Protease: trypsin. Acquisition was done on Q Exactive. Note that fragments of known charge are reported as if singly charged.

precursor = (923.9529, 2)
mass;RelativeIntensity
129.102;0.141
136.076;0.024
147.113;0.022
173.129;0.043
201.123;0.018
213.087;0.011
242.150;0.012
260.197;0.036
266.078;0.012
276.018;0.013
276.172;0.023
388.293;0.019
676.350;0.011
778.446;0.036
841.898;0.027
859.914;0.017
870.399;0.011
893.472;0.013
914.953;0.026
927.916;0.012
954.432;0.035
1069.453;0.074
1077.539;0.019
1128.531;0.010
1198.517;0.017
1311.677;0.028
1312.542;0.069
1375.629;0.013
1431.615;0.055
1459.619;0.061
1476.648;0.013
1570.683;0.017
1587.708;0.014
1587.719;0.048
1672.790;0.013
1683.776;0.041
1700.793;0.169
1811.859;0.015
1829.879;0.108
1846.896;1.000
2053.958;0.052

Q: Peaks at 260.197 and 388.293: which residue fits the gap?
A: Here the gap is 128.096, a match for lysine (K) with its residue mass of 128.095.

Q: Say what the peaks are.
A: 129.10 (y1-H2O), 136.08 (imm(Y)), 147.11 (y1), 173.13 (a2), 201.12 (b2), 260.20 (y2), 388.29 (y3), 778.45 (y6), 841.90 (b14-H2O²⁺), 893.47 (y7), 914.95 (parent-H2O²⁺), 954.43 (b8), 1069.45 (b9), 1311.68 (y10), 1312.54 (b11), 1431.62 (a12), 1459.62 (b12), 1570.68 (b13-NH3), 1587.71 (b13), 1672.79 (a14), 1683.78 (b14-NH3), 1700.79 (b14), 1846.90 (parent)

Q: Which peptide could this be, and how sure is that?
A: SIYGDRFDDENFKLK [confident, 99%]

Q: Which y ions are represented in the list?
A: y1, y2, y3, y6, y7 and y10.

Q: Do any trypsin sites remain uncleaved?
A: n = 2; after R6 and K13.

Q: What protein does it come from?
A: Peptidyl-prolyl cis-trans isomerase (NEMVEDRAFT_v1g215109, A7SNV4), residues 109 to 123.

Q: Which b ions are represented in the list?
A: b2, b8, b9, b11, b12, b13 and b14.